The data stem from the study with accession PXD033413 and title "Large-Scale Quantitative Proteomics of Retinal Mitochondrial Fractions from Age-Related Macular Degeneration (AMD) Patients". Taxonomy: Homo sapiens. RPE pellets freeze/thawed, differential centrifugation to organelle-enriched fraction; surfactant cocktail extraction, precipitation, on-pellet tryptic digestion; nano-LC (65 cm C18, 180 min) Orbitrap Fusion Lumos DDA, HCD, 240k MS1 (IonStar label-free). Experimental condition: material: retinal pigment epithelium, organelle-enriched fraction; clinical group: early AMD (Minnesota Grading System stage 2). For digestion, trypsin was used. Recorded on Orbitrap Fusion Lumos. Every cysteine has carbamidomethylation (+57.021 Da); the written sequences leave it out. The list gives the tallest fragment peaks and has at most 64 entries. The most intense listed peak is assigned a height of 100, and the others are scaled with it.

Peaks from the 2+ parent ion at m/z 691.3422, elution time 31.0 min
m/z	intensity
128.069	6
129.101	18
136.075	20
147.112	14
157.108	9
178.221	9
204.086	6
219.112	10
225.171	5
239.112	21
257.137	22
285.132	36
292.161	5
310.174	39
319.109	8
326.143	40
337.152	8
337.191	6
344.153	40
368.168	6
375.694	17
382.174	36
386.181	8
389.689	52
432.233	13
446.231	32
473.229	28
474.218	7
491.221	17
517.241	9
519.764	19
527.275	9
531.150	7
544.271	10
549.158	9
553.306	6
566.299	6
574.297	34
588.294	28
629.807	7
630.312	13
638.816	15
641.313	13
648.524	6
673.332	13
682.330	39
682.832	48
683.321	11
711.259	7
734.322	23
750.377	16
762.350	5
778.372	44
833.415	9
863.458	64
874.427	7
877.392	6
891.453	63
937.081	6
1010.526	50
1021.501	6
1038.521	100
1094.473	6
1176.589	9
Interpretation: RLPCNHIFHTS
Certainty: confident
PTMs: only the fixed ones; Chemical formula: C60H92N20O16S; Mass error: -1.6 ppm; Intensity explained: 64%; Bonds covered: 7 of 10; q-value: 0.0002; Precursor neutral mass: 1380.670 Da; Termini: one end was not made by the enzyme; Residues whose order the peaks leave open: R1-C4
Peak identities:
b8 1038.521
a7 863.458
b7 891.453
b6^2 389.689
a8 1010.526
parent-H2O^2 iso1 682.832
b6 778.372
y3 344.153
y3-H2O 326.143
parent-H2O^2 682.330
int(FH) 285.132
b7^2 446.231
b9^2 588.294
int(FH-CO) 257.137
int(HT) 239.112
b8^2 519.764
y4 491.221
a6 750.377
b10^2 638.816
b5 641.313
b4 527.275
int(FHT) 386.181
b10-H2O^2 629.807
b7-NH3 874.427
int(FHT-H2O) 368.168
y9-H2O 1094.473
b8-NH3 1021.501